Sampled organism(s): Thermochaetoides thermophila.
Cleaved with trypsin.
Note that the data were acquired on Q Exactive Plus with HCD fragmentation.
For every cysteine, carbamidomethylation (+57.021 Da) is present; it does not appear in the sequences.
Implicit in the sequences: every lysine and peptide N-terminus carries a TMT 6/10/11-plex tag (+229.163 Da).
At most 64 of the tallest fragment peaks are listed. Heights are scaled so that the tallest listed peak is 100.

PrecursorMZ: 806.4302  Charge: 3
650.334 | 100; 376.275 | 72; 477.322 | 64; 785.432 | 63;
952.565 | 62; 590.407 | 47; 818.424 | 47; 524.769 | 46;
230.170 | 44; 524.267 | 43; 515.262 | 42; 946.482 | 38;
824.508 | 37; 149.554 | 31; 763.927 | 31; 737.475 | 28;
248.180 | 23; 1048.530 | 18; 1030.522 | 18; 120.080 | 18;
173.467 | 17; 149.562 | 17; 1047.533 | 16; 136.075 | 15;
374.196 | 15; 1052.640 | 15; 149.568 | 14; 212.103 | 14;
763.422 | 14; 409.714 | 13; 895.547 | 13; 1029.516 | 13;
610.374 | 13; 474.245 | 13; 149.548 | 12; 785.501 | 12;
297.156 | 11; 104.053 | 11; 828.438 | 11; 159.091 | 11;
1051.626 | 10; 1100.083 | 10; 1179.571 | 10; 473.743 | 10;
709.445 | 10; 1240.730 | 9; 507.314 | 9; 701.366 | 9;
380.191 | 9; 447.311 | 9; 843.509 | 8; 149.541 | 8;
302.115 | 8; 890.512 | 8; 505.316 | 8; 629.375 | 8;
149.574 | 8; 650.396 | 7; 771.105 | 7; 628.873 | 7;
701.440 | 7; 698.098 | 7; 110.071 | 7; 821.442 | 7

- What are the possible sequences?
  {"GTFDPAQTMSTVGASFLTK": 0.99}

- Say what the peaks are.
  104.053,immonium M
120.080,immonium F
230.170,tag ion
297.156,int. PAQ
376.275,y_1
477.322,y_2
507.314,a_3
590.407,y_3
650.334,b_4
737.475,y_4
818.424,b_6
824.508,y_5
895.547,y_6
946.482,b_7
952.565,y_7
1029.516,b_8-H2O
1047.533,b_8
1048.530,b_8 isotope
1051.626,y_8

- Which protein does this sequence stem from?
  Putative GTP-binding protein (CTHT_0032360, G0S560, Chaetomium thermophilum), residues 30 to 48.

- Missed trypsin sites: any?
  No missed sites.